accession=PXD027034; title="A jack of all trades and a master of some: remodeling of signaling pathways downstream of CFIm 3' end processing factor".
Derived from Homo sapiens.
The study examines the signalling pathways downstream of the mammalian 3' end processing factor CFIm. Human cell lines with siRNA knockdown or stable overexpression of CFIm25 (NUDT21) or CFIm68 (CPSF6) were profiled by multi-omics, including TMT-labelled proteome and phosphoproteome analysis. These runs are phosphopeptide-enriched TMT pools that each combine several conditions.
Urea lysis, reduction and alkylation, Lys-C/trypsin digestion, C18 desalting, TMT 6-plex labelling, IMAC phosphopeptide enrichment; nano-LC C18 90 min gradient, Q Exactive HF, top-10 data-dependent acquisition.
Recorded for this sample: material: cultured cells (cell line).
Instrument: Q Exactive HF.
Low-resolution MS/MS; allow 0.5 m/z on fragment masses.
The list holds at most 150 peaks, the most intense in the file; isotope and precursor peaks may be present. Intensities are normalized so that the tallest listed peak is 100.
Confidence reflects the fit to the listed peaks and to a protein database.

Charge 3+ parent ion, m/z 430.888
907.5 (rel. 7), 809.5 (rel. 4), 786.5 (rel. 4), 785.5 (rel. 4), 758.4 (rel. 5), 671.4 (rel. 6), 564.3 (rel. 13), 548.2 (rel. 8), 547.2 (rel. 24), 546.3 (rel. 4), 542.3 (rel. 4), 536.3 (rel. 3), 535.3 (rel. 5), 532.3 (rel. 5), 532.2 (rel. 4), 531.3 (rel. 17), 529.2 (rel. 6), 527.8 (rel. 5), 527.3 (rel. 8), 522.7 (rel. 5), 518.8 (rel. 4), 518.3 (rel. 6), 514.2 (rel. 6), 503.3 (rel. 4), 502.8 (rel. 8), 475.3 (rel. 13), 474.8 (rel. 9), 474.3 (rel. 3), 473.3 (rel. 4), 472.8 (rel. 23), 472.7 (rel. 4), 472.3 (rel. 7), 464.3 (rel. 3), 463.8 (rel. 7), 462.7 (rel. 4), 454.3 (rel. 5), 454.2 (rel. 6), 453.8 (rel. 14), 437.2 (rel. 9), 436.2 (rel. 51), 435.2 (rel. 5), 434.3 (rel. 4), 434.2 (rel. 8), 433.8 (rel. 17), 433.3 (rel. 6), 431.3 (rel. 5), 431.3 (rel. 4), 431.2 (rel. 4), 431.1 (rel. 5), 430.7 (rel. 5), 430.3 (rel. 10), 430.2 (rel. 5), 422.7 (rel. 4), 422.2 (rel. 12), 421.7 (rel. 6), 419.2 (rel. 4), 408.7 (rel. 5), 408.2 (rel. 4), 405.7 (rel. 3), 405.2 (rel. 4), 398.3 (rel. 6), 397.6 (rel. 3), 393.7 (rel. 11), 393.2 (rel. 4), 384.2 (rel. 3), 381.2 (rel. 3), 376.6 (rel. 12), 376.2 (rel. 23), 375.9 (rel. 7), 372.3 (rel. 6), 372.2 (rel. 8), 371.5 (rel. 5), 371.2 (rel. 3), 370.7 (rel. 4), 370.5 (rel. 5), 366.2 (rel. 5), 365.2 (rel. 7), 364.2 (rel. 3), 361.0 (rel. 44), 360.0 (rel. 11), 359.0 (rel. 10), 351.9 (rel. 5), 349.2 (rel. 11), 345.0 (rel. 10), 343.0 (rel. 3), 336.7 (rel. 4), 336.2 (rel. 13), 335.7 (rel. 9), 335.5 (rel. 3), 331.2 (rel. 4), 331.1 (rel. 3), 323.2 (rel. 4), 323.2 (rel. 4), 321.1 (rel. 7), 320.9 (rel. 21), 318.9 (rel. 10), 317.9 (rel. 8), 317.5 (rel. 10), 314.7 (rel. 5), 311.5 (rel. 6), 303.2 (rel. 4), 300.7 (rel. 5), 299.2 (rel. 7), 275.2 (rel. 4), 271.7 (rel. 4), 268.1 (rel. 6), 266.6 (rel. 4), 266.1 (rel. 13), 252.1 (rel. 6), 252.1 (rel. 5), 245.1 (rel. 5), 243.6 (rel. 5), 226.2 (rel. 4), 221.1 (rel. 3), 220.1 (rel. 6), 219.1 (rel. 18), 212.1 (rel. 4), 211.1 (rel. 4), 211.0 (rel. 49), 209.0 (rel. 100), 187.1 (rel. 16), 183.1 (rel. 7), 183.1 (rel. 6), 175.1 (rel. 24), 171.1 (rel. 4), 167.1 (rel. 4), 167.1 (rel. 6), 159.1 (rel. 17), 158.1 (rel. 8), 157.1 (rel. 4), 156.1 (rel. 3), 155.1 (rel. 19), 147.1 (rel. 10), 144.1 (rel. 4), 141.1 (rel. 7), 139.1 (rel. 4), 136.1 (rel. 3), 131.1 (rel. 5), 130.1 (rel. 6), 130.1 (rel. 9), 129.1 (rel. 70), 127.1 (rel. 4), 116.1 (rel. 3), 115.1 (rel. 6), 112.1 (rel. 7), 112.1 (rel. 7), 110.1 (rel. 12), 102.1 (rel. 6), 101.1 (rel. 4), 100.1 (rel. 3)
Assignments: {"175.1": "y1", "436.2": "y3", "129.1": "a1", "110.1": "H immonium", "437.2": "y3 isotope"}
Leading candidate: RIIHS(+79.97)PANFR 0.50
Measured neutral mass: 1289.642 Da